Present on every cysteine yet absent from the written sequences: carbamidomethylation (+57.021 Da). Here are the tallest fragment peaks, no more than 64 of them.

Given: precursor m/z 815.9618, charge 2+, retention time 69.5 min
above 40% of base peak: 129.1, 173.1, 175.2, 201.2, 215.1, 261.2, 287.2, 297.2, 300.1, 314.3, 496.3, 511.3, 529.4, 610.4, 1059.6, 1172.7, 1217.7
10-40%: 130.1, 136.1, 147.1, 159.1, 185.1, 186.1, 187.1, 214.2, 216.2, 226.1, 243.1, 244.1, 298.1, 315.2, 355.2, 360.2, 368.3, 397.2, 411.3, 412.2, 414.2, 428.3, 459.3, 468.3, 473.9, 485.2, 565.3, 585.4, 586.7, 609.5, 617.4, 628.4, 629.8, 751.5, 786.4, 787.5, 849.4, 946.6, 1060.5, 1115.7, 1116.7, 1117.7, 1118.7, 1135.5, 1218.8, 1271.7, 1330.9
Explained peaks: 147.1 is y1, 261.2 is y2, 360.2 is y3, 459.3 is y4, 1135.5 is y10, 243.1 is b3, 397.2 is b5, 496.3 is b6, 946.6 is b10, 473.9 is b10^2, 1059.6 is b11, 1172.7 is b12, 1271.7 is b13, 129.1 is y1-H2O, 244.1 is y2-NH3, 226.1 is b3-NH3, 215.1 is a3, 468.3 is a6, 1060.5 is b11+i
Assignment: KGGPGVTFSDLLVVNK 99%
Monoisotopic mass: 1629.9090 Da | Precursor error: +0.0 ppm | Intensity explained: 31% | Cleavages seen: 9 of 15 | Protein match: Urease accessory protein UreG (ureG, I7GA30) | Protein positions: 156-171 | Stretches of unproven order: K1-G3, P4-G5, T7-D10

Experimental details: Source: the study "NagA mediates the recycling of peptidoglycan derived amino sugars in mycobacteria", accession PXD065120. The sample was obtained from Mycolicibacterium smegmatis. The sample: material: whole cells; medium: Middlebrook 7H9; time: mid-exponential phase (OD600 0.8); genotype: wild type. Digestion was done with trypsin. Which instrument? Orbitrap Fusion. Fragment masses are of low resolution, good to about 0.5 m/z.